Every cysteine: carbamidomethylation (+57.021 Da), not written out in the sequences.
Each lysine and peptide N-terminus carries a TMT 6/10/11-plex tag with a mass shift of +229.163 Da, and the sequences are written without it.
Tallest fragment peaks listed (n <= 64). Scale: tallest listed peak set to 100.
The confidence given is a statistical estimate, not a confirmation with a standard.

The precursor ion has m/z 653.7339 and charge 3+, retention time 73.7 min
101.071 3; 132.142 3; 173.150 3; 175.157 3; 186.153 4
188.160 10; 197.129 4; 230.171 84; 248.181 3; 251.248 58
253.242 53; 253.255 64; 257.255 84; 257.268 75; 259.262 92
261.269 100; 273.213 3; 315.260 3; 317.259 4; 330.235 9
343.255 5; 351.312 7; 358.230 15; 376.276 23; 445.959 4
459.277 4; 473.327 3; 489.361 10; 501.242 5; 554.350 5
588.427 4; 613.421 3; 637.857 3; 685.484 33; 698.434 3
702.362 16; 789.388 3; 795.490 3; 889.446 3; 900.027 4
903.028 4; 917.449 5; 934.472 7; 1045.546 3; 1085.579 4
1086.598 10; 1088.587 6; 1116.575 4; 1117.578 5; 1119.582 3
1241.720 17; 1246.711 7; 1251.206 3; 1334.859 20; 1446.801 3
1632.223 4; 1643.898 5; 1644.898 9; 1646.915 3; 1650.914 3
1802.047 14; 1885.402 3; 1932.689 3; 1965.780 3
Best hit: QTQDSQKPVIK - 0.90
Molecular formula: C78[13C]12H154N19[15N]3O25; Precursor mass error: +1.5 ppm; Intensity explained: 22%; Backbone bonds with an ion: 9 of 10; Protein match: Calcium signal-modulating cyclophilin ligand (MGAL_10B079874, A0A8B6GUM9); Residues: 116-126; Species: Mytilus galloprovincialis; Precursor neutral mass: 1958.180 Da; Stretches of unproven order: Q3-D4
Fragment ions: 376.276 (y1 +K), 489.361 (y2 +I), 588.427 (y3 +V), 685.484 (y4 +P), 358.230 (b1 +Q), 459.277 (b2 +T), 702.362 (b4 +QD), 789.388 (b5 +S), 917.449 (b6 +Q), 637.857 (b7^2 +K), 330.235 (a1), 101.071 (immonium Q), 230.171 (tag ion)

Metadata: This sample is of Mytilus galloprovincialis origin. Experimental condition: material: oocytes; multiplexed conditions: seawater control, DMSO 1.5 M, ethylene glycol 1.5 M, each cryoprotectant with flash freezing or monitored slow freezing; fraction: 6. Digestion: trypsin. The experiment used LTQ Orbitrap Elite as its mass spectrometer.